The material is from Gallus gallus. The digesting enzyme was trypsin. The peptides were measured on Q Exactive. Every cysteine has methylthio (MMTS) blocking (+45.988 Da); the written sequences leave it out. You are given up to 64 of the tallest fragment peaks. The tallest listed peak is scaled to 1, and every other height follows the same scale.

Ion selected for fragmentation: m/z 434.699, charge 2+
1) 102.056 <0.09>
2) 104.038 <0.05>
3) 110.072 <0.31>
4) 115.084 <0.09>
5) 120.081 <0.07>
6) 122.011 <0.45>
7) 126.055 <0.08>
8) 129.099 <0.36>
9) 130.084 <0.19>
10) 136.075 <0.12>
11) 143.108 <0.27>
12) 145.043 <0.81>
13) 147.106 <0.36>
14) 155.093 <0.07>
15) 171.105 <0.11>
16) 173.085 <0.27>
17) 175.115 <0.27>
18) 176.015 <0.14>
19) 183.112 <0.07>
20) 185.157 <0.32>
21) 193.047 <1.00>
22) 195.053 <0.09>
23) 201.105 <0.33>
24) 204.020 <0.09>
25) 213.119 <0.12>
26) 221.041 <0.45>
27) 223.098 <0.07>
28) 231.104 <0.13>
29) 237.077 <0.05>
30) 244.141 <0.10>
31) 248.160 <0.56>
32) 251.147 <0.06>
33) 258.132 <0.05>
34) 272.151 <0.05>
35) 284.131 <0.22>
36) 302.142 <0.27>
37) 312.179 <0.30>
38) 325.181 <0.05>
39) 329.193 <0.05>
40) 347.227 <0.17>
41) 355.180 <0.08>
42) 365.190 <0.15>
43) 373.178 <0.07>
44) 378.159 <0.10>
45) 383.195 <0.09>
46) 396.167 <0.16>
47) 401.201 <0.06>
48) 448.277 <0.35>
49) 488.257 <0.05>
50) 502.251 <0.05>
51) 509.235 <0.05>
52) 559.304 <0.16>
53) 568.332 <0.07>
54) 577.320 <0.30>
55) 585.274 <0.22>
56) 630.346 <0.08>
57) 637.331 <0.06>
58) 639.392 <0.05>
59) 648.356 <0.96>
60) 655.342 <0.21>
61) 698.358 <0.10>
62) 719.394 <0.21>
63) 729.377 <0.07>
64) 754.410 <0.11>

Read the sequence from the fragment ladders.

Precursor record: m/z 434.699 | charge 2+ | neutral mass 867.383 Da.

For the y series, read from the C-terminus and start from water plus a proton (19.018):
y2 248.160: +229.142 = a gap consistent with K + T
y3 347.227: +99.067 = V
y4 448.277: +101.050 = T
y5 577.320: +129.043 = E
y6 648.356: +71.036 = A
y7 719.394: +71.038 = A
Mass difference, last y ion to MH+: 149.00 = C(+45.99)

Sequence with mass gaps: CAAETV{229.142}.

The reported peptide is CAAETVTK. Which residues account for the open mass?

229.142: TK, 229.143 by calculation
Calculated mass 867.383 Da; observed 867.383 Da.

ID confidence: 99%
Assigned peaks: 102.056: E immonium | 122.011: a1 | 130.084: y1-NH3 | 193.047: a2 | 221.041: b2 | 248.160: y2 | 347.227: y3 | 401.201: int AETV | 448.277: y4 | 559.304: y5-H2O | 577.320: y5 | 630.346: y6-H2O | 648.356: y6 | 719.394: y7